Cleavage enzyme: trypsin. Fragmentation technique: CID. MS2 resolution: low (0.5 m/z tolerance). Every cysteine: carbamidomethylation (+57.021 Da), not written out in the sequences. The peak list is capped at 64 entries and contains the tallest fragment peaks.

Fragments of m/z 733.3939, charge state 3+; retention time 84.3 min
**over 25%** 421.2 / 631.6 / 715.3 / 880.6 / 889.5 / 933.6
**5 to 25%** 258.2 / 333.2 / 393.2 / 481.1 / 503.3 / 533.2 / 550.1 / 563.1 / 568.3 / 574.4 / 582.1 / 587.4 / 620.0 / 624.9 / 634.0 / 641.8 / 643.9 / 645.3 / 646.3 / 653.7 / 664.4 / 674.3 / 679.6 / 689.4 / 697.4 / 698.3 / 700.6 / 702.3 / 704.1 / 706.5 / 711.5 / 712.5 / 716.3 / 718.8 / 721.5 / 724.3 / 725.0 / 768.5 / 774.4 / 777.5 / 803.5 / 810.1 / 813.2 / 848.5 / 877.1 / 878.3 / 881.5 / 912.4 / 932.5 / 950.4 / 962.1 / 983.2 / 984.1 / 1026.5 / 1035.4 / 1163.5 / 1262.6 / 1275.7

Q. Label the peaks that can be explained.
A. y3 = 333.2, y5 = 503.3, y6 = 574.4, y7 = 645.3, y8 = 774.4, y10 = 932.5, y14 2+ = 643.9, y15 2+ = 700.6, y19 2+ = 889.5, b3 = 258.2, b4 = 421.2, b9 = 912.4, b13 2+ = 634.0, b16 2+ = 777.5, b17 2+ = 813.2, b18 2+ = 848.5, b19 2+ = 877.1, b20 2+ = 933.6, b21 2+ = 983.2, b22 2+ = 1026.5, y19-H2O 2+ = 880.6, y20-H2O 2+ = 962.1, b12-H2O 2+ = 568.3, b13-H2O 2+ = 624.9, b16-H2O 2+ = 768.5, a4 = 393.2, y7 M+1 = 646.3

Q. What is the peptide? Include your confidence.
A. SGLYPPPSLPSGLGTEAAGIVSK [0.99]

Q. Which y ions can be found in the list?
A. y3, y5, y6, y7, y8, y10, y14, y15 and y19.